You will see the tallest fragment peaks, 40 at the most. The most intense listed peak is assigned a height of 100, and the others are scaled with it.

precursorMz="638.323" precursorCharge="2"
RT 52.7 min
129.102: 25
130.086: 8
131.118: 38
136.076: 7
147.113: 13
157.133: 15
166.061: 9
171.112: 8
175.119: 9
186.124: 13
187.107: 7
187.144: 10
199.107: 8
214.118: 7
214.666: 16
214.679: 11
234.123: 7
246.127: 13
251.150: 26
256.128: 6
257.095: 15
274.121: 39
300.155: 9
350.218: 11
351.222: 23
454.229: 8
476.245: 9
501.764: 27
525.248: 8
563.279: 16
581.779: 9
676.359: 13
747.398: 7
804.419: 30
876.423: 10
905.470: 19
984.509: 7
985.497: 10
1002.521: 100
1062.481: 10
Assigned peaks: y1-H2O at 129.102, y1-NH3 at 130.086, y1 at 147.113, internal-PT-CO at 171.112, internal-PT at 199.107, a2 at 246.127, internal-PTG at 256.128, b2 at 274.121, y4 at 476.245, y10++ at 501.764, y5 at 563.279, y11++ at 581.779, y6 at 676.359, y7 at 747.398, y8 at 804.419, y9 at 905.470, y10-H2O at 984.509, y10-NH3 at 985.497, y10 at 1002.521
Peptide: IC[Carbamidomethyl]PTGALSSNQK
Confidence in the match: confident
PTMs: carbamidomethylation on C2 | Formula: C52H90N16O19S | Monoisotopic mass: 1274.6289 Da | Share of listed intensity explained: 58% | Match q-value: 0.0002 | Precursor neutral mass: 1274.631 Da

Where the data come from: The digesting enzyme was trypsin.